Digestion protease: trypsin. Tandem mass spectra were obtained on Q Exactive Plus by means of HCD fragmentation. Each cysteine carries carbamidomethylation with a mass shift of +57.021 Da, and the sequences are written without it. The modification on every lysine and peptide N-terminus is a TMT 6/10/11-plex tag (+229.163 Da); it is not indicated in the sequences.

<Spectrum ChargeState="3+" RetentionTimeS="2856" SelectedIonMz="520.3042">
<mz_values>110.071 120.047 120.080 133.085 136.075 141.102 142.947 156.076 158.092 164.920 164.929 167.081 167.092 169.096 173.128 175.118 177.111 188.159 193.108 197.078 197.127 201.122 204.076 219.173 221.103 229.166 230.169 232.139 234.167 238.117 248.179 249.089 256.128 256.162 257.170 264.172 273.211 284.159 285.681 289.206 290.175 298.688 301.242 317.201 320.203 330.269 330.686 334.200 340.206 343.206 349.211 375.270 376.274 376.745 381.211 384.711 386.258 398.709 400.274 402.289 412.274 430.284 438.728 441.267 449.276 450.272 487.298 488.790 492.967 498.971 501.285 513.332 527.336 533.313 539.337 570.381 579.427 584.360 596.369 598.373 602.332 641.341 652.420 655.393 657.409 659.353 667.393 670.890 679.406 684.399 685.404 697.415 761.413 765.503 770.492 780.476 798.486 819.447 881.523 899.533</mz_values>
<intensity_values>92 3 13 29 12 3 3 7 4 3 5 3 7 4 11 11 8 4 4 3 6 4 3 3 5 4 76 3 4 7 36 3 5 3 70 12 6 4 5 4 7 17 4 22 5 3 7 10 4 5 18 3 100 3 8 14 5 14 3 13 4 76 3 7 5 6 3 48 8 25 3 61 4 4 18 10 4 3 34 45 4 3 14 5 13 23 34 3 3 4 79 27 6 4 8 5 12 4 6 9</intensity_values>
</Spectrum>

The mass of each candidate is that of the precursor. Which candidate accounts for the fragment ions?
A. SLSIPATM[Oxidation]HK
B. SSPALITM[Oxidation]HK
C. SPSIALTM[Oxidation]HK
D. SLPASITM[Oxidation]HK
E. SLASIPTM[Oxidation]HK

Chosen: D (SLPASITM[Oxidation]HK). For the b and y ions, the match counts are 10 for A, 11 for B, 11 for C, 13 for D and 10 for E.

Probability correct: 99%
Peak assignments:
Imm-H: 110.071
PA-CO internal: 141.102
PA internal: 169.096
SI-CO internal: 173.128
SI internal: 201.122
whole tag: 230.169
PAS-H2O internal: 238.117
TM[Oxidation] internal: 249.089
PAS internal: 256.128
y2++: 257.170
a1: 289.206
y3-CH4SO++: 298.688
b1: 317.201
y3++: 330.686
y4-CH4SO++: 349.211
y1: 376.274
y4++: 381.211
a2: 402.289
b2-H2O: 412.274
b2: 430.284
precursor-CH4SO+++: 498.971
y2: 513.332
b3: 527.336
a4: 570.381
y3-CH4SO: 596.369
b4: 598.373
a5: 657.409
b5-H2O: 667.393
b5: 685.404
y4-CH4SO: 697.415
y4: 761.413
a6: 770.492
b6-H2O: 780.476
b6: 798.486
b7-H2O: 881.523
b7: 899.533